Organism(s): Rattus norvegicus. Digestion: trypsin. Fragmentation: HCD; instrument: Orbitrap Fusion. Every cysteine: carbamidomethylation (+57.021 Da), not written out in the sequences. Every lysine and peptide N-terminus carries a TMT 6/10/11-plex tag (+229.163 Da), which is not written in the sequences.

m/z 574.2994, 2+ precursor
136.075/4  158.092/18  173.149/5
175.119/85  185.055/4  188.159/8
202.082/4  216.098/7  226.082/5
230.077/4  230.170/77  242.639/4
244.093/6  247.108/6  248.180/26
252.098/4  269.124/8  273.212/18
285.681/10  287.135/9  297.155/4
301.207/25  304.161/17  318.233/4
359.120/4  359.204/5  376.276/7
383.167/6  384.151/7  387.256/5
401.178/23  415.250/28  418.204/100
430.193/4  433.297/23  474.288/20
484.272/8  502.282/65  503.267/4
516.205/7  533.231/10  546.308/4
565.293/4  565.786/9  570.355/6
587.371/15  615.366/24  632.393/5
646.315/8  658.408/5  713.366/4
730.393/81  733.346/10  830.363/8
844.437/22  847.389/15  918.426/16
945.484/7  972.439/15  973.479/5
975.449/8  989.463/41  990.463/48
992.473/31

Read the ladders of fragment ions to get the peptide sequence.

Precursor (2+) at m/z 574.2994: neutral mass 1146.584 Da.

The y-ion series, read from the C-terminus, with a start of 19.018 (water plus a proton):
y1 175.119: +156.101 = R
y2 304.161: +129.042 = E
y3 418.204: +114.043 = N
y4 533.231: +115.027 = D
y5 646.315: +113.084 = L/I
y6 733.346: +87.031 = S
y7 847.389: +114.043 = N
Delta (MH+ - last y): 300.20 = A with the terminal +229.16

The b-ion series, read from the N-terminus, with a start of 1.007 (one proton):
b1 301.207: +300.200 = A with the terminal +229.16
b2 415.250: +114.043 = N
b3 502.282: +87.032 = S
b4 615.366: +113.084 = L/I
b5 730.393: +115.027 = D
b6 844.437: +114.044 = N
b7 973.479: +129.042 = E
The whole peptide (MH+ - H2O) lies 156.10 above the last b ion, matching R

ANSLDNER is the matched peptide, and its calculated mass is 1146.583 Da. Note that the steps do not separate L from I.

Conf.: 0.99
Annotation: 418.204 = y3 | 175.119 = y1 | 730.393 = b5 | 230.170 = whole tag | 502.282 = b3 | 415.250 = b2 | 301.207 = b1 | 615.366 = b4 | 401.178 = y3-NH3 | 844.437 = b6 | 474.288 = a3 | 158.092 = y1-NH3 | 273.212 = a1 | 304.161 = y2 | 587.371 = a4 | 847.389 = y7 | 733.346 = y6 | 533.231 = y4 | 565.786 = precursor-NH3++ | 287.135 = y2-NH3 | 484.272 = b3-H2O | 830.363 = y7-NH3 | 646.315 = y5 | 945.484 = a7 | 216.098 = internal NE-CO | 516.205 = y4-NH3 | 244.093 = internal NE | 226.082 = internal NE-H2O | 387.256 = a2 | 973.479 = b7 | 430.193 = internal NSLD | 202.082 = internal NS | 713.366 = b5-NH3 | 565.293 = precursor-H2O++ | 359.120 = internal DNE | 230.077 = internal DN